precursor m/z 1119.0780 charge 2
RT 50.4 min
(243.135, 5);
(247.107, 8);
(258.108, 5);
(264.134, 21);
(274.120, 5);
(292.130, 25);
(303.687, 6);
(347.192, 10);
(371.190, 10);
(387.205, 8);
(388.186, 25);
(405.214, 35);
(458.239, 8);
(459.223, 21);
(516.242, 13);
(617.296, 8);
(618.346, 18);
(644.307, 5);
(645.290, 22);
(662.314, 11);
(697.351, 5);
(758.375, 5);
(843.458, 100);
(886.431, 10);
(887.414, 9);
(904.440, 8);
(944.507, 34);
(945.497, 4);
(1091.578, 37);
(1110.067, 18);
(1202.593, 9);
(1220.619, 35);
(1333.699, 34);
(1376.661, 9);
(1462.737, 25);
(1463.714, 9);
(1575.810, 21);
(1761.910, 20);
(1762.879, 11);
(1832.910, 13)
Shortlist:
- QYLAGELELEFTPQGTLAEK	high
Chemical formula: C101H157N23O34; Calculated mass: 2236.1263 Da; Share of listed intensity explained: 93%; Measured neutral mass: 2236.141 Da
Peaks accounted for:
347.192 y3
618.346 y6
843.458 y8
944.507 y9
1091.578 y10
1220.619 y11
1333.699 y12
1462.737 y13
1575.810 y14
1761.910 y16
1832.910 y17
292.130 b2
405.214 b3
662.314 b6
904.440 b8
1202.593 y11-H2O
274.120 b2-H2O
387.205 b3-H2O
388.186 b3-NH3
458.239 b4-H2O
459.223 b4-NH3
516.242 b5-NH3
644.307 b6-H2O
645.290 b6-NH3
758.375 b7-NH3
886.431 b8-H2O
887.414 b8-NH3
1376.661 b12-H2O
264.134 a2
1110.067 precursor-H2O++
243.135 int. EL
258.108 int. AGE
371.190 int. LAGE

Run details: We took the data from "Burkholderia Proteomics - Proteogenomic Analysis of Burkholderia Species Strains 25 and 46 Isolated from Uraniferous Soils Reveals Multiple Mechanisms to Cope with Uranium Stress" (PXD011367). Material from Burkholderia sp. H5.7(2011) was analysed. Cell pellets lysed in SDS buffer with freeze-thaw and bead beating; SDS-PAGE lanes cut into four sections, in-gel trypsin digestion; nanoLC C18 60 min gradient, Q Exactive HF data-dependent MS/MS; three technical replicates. Recorded for this sample: strain: SRS-46; genome: SAMN08567954; material: cells; treatment: untreated (no uranium); dose: 0 µM uranium; time: 1 day; medium: 4 M medium with 0.04% yeast extract. Protease: trypsin.